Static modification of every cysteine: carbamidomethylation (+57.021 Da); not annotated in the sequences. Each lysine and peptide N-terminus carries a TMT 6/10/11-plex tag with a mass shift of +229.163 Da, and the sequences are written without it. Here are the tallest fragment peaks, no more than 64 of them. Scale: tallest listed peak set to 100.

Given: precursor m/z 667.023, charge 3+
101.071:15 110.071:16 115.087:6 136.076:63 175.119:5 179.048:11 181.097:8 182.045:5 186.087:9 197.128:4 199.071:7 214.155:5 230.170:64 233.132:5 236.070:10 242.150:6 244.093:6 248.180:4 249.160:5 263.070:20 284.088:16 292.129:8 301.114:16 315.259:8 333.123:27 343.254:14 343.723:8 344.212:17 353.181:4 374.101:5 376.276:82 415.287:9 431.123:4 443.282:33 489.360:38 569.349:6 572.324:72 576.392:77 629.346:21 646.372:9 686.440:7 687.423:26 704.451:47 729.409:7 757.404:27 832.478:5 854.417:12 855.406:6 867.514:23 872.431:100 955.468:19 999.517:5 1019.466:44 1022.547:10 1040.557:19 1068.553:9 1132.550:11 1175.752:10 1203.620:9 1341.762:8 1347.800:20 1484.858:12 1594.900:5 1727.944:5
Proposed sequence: NVEGQDM(+15.99)LYQSLK [0.99]
Cleavages seen: 12 of 12
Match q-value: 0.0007
Precursor neutral mass: 1998.047 Da
What each peak is: imm. Q = 101.071; imm. Y = 136.076; int. GQ = 186.087; cleaved tag = 230.170; int. QD = 244.093; int. DM(+15.99) = 263.070; int. YQ = 292.129; int. GQD = 301.114; y4-H2O++ = 343.723; b1 = 344.212; y1 = 376.276; a2 = 415.287; b2 = 443.282; y2 = 489.360; b3 = 572.324; y3 = 576.392; b4 = 629.346; y4-H2O = 686.440; y4-NH3 = 687.423; y4 = 704.451; a5 = 729.409; b5 = 757.404; b6-H2O = 854.417; b6-NH3 = 855.406; y5 = 867.514; b6 = 872.431; b7-CH4SO = 955.468; b7 = 1019.466; b8-CH4SO = 1068.553; b8 = 1132.550

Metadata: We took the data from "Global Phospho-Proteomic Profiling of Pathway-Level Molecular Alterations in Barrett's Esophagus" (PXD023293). The sample is from Homo sapiens. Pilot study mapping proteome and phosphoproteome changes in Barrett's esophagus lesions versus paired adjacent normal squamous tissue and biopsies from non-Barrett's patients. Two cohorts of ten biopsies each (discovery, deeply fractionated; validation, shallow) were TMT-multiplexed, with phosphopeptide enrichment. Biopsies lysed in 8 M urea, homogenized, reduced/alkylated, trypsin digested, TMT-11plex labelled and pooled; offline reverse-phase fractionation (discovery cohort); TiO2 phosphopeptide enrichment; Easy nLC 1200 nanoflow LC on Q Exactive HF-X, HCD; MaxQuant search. Sample conditions: material: esophageal biopsy; multiplexed: Barrett's esophagus, paired adjacent normal and non-Barrett's control biopsies. Enzyme used for proteolysis: trypsin. Spectra were acquired on Q Exactive HF-X. Fragment m/z values are singly charged equivalents where a charge could be assigned, and as recorded otherwise.